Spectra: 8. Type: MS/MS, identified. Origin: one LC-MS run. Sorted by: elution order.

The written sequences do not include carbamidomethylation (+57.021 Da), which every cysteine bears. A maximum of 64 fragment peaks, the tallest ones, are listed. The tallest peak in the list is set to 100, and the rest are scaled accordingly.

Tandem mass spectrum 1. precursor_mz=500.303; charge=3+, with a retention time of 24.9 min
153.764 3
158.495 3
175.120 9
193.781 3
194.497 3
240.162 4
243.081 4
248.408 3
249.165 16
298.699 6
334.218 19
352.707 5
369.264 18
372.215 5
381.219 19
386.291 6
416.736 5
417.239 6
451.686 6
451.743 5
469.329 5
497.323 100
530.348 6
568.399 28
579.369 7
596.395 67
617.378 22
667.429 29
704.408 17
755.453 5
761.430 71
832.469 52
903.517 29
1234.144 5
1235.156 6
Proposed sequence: RVIQVAAGSSNLKR
Match confidence: firm, 99%
Fragment matches:
| m/z | ion |
|---|---|
| 175.120 | y1+ |
| 240.162 | b4-H2O++ |
| 249.165 | b4++ |
| 298.699 | b5++ |
| 334.218 | b6++ |
| 352.707 | y6++ |
| 369.264 | b3+ |
| 372.215 | y7-H2O++ |
| 381.219 | y7++ |
| 416.736 | y8++ |
| 417.239 | y8++ 13C |
| 469.329 | a4+ |
| 497.323 | b4+ |
| 530.348 | y4+ |
| 568.399 | a5+ |
| 579.369 | b5-NH3+ |
| 596.395 | b5+ |
| 617.378 | y5+ |
| 667.429 | b6+ |
| 704.408 | y6+ |
| 761.430 | y7+ |
| 832.469 | y8+ |

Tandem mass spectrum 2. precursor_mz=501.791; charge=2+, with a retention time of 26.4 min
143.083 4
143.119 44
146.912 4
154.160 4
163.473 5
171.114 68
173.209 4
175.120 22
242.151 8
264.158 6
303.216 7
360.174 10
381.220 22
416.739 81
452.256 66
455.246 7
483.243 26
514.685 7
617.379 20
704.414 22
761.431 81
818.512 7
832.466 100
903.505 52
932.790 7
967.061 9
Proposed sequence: VAAGSSNLKR
Match confidence: firm, 99%
Fragment matches:
| m/z | ion |
|---|---|
| 143.083 | int(AA) |
| 143.119 | a2+ |
| 171.114 | b2+ |
| 175.120 | y1+ |
| 242.151 | b3+ |
| 303.216 | y2+ |
| 381.220 | y7++ |
| 416.739 | y8++ |
| 452.256 | y9++ |
| 617.379 | y5+ |
| 704.414 | y6+ |
| 761.431 | y7+ |
| 832.466 | y8+ |
| 903.505 | y9+ |

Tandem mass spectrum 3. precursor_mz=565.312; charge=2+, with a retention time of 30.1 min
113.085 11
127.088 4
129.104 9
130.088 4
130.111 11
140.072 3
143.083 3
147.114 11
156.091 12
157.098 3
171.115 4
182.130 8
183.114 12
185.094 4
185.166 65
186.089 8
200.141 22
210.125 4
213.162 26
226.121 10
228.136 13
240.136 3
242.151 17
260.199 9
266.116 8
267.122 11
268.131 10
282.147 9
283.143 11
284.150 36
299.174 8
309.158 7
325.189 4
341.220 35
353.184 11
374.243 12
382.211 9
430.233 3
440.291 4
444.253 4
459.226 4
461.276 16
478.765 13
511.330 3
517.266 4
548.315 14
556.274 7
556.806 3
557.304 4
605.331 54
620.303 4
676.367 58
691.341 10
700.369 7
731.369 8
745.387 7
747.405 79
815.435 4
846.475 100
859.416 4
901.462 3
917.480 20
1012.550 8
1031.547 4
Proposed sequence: (ac)-IQVAAGSSNLK
Match confidence: good, 90%
Fragment matches:
| m/z | ion |
|---|---|
| 129.104 | y1-H2O+ |
| 130.088 | y1-NH3+ |
| 143.083 | int(AA) |
| 147.114 | y1+ |
| 171.115 | int(VA) |
| 200.141 | int(QV-CO) |
| 228.136 | int(QV) |
| 242.151 | int(VAA) |
| 260.199 | y2+ |
| 299.174 | int(QVA) |
| 374.243 | y3+ |
| 444.253 | y4-NH3+ |
| 461.276 | y4+ |
| 478.765 | y10-H2O++ |
| 556.806 | p-NH3++ |
| 557.304 | p-NH3++ 13C |
| 605.331 | y6+ |
| 676.367 | y7+ |
| 747.405 | y8+ |
| 846.475 | y9+ |

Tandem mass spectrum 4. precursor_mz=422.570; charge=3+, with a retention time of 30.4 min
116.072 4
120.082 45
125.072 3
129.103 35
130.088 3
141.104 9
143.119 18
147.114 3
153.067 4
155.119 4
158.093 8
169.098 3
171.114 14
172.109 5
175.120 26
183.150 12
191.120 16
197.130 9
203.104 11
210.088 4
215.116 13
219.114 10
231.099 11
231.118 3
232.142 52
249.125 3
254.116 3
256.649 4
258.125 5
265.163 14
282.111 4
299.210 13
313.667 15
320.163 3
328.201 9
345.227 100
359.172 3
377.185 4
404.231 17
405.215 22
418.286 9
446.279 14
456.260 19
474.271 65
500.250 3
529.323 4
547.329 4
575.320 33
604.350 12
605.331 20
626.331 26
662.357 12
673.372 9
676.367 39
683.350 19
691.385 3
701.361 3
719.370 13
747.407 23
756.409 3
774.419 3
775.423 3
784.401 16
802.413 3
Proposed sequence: KVAFTGSTEIGR
Match confidence: firm, 99%
Fragment matches:
| m/z | ion |
|---|---|
| 120.082 | imm. F |
| 141.104 | b3-H2O++ |
| 143.119 | int(VA-CO) |
| 158.093 | y1-NH3+ |
| 171.114 | int(VA) |
| 175.120 | y1+ |
| 191.120 | int(AF-CO) |
| 203.104 | int(TE-CO) |
| 215.116 | y2-NH3+ |
| 219.114 | int(AF) |
| 231.099 | int(TE) |
| 232.142 | y2+ |
| 249.125 | int(FT) |
| 265.163 | b5-H2O++ |
| 299.210 | b3+ |
| 320.163 | int(AFT) |
| 328.201 | y3-NH3+ |
| 345.227 | y3+ |
| 377.185 | int(AFTG) |
| 418.286 | a4+ |
| 446.279 | b4+ |
| 456.260 | y4-H2O+ |
| 474.271 | y4+ |
| 529.323 | b5-H2O+ |
| 547.329 | b5+ |
| 575.320 | y5+ |
| 604.350 | b6+ |
| 662.357 | y6+ |
| 673.372 | b7-H2O+ |
| 691.385 | b7+ |
| 701.361 | y7-H2O+ |
| 719.370 | y7+ |
| 774.419 | b8-H2O+ |
| 802.413 | y8-H2O+ |

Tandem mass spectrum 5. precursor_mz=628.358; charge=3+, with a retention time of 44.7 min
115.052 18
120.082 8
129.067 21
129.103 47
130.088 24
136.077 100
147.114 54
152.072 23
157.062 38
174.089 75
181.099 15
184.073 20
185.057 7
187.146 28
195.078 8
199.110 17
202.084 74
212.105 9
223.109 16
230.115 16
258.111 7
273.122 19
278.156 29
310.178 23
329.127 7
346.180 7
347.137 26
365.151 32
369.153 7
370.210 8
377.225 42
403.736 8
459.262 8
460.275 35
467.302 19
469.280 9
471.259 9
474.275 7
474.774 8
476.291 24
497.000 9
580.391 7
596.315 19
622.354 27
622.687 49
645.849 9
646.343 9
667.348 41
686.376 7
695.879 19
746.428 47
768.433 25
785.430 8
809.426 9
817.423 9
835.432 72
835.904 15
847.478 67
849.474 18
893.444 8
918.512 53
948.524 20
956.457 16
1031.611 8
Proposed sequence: QAWKLGPALATGNVVVMK
Match confidence: good, 90%
Fragment matches:
| m/z | ion |
|---|---|
| 129.103 | y1-H2O+ |
| 130.088 | y1-NH3+ |
| 147.114 | y1+ |
| 212.105 | int(ATG-H2O) |
| 230.115 | int(ATG) |
| 273.122 | int(TGN) |
| 278.156 | y2+ |
| 370.210 | int(GNVV) |
| 377.225 | y3+ |
| 474.774 | b9-NH3++ |
| 476.291 | y4+ |
| 622.354 | p-H2O+++ |
| 622.687 | p-NH3+++ |
| 646.343 | b13-NH3++ |
| 695.879 | b14-NH3++ |
| 746.428 | y7+ |
| 847.478 | y8+ |
| 918.512 | y9+ |

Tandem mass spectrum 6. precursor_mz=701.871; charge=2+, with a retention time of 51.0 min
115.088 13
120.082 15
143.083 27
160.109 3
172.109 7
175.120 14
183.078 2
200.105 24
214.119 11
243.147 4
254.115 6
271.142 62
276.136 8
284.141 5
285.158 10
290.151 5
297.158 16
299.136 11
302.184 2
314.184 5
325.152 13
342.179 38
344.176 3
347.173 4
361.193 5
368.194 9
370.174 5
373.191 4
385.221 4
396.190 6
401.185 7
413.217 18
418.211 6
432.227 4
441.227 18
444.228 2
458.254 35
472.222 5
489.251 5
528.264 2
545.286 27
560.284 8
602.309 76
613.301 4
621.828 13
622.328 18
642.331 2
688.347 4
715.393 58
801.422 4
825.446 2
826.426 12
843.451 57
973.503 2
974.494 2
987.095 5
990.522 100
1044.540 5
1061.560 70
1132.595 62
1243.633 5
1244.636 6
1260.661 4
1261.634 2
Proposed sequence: (carb)-ARAAFQLGSPWR
Match confidence: good, 90%
Fragment matches:
| m/z | ion |
|---|---|
| 115.088 | int(AA-CO) |
| 120.082 | imm. F |
| 143.083 | int(AA) |
| 175.120 | y1+ |
| 276.136 | int(FQ) |
| 284.141 | int(PW) |
| 290.151 | int(AAF) |
| 344.176 | y2-NH3+ |
| 347.173 | int(AFQ) |
| 418.211 | int(AAFQ) |
| 441.227 | y3-NH3+ |
| 458.254 | y3+ |
| 528.264 | y4-NH3+ |
| 545.286 | y4+ |
| 602.309 | y5+ |
| 715.393 | y6+ |
| 825.446 | y7-H2O+ |
| 826.426 | y7-NH3+ |
| 843.451 | y7+ |
| 973.503 | y8-NH3+ |
| 990.522 | y8+ |
| 1044.540 | y9-NH3+ |
| 1061.560 | y9+ |
| 1132.595 | y10+ |

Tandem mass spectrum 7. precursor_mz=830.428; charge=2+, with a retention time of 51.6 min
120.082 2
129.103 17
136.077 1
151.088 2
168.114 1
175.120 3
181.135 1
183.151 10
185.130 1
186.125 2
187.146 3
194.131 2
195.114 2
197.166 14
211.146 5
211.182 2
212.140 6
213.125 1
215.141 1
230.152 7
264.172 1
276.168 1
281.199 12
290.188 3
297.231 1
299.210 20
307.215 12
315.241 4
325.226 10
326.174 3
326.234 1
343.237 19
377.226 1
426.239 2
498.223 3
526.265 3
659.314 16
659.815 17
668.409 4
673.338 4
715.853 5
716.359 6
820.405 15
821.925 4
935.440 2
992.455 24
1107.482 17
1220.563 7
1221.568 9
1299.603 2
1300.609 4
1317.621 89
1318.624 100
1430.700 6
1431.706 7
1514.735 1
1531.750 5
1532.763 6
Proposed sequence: KTIPIDGDFFSYTR
Match confidence: firm, 99%
Fragment matches:
| m/z | ion |
|---|---|
| 120.082 | imm. F |
| 136.077 | imm. Y |
| 175.120 | y1+ |
| 183.151 | int(IP-CO) |
| 187.146 | int(TI-CO) |
| 211.146 | int(IP) |
| 212.140 | b2-H2O+ |
| 213.125 | b2-NH3+ |
| 215.141 | int(TI) |
| 230.152 | b2+ |
| 276.168 | y2+ |
| 315.241 | a3+ |
| 325.226 | b3-H2O+ |
| 326.174 | int(PID) |
| 343.237 | b3+ |
| 498.223 | int(PIDGD) |
| 526.265 | y4+ |
| 659.314 | y11++ |
| 659.815 | y11++ 13C |
| 668.409 | b6+ |
| 673.338 | y5+ |
| 715.853 | y12++ |
| 716.359 | y12++ 13C |
| 820.405 | y6+ |
| 821.925 | p-NH3++ |
| 935.440 | y7+ |
| 992.455 | y8+ |
| 1107.482 | y9+ |
| 1220.563 | y10+ |
| 1221.568 | y10+ 13C |
| 1299.603 | y11-H2O+ |
| 1300.609 | y11-NH3+ |
| 1317.621 | y11+ |
| 1318.624 | y11+ 13C |
| 1430.700 | y12+ |
| 1431.706 | y12+ 13C |
| 1514.735 | y13-NH3+ |
| 1531.750 | y13+ |
| 1532.763 | y13+ 13C |

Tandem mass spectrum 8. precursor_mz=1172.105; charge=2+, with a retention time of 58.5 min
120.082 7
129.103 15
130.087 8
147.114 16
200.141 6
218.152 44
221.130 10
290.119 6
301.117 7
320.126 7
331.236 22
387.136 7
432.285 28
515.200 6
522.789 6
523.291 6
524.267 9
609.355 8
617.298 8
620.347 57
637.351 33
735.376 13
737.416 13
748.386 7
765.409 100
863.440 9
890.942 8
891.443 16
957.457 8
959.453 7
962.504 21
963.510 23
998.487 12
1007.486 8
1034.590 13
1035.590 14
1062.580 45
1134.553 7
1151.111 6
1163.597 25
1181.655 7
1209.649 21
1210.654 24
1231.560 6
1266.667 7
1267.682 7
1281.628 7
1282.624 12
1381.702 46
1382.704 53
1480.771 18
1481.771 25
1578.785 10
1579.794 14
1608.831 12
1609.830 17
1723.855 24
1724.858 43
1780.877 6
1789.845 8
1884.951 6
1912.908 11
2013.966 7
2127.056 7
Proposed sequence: RGYFIQPTVFGDVQDGMTIAK
Match confidence: firm, 99%
Fragment matches:
| m/z | ion |
|---|---|
| 120.082 | imm. F |
| 129.103 | y1-H2O+ |
| 130.087 | y1-NH3+ |
| 147.114 | y1+ |
| 200.141 | y2-H2O+ |
| 218.152 | y2+ |
| 290.119 | int(GMT) |
| 301.117 | int(QDG) |
| 320.126 | int(FGD) |
| 331.236 | y3+ |
| 432.285 | y4+ |
| 524.267 | b4+ |
| 609.355 | a5+ |
| 617.298 | int(PTVFGD) |
| 620.347 | y6+ |
| 637.351 | b5+ |
| 735.376 | y7+ |
| 737.416 | a6+ |
| 748.386 | b6-NH3+ |
| 765.409 | b6+ |
| 863.440 | y8+ |
| 890.942 | b16++ |
| 891.443 | b16++ 13C |
| 962.504 | y9+ |
| 963.510 | b8+ |
| 1034.590 | a9+ |
| 1035.590 | a9+ 13C |
| 1062.580 | b9+ |
| 1134.553 | y11+ |
| 1163.597 | p-NH3++ |
| 1181.655 | a10+ |
| 1209.649 | b10+ |
| 1210.654 | b10+ 13C |
| 1266.667 | b11+ |
| 1281.628 | y12+ |
| 1381.702 | b12+ |
| 1382.704 | b12+ 13C |
| 1480.771 | b13+ |
| 1481.771 | b13+ 13C |
| 1578.785 | y15+ |
| 1579.794 | y15+ 13C |
| 1608.831 | b14+ |
| 1609.830 | b14+ 13C |
| 1723.855 | b15+ |
| 1724.858 | b15+ 13C |
| 1780.877 | b16+ |

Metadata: Sample organism: Homo sapiens. Peptides were fragmented with HCD.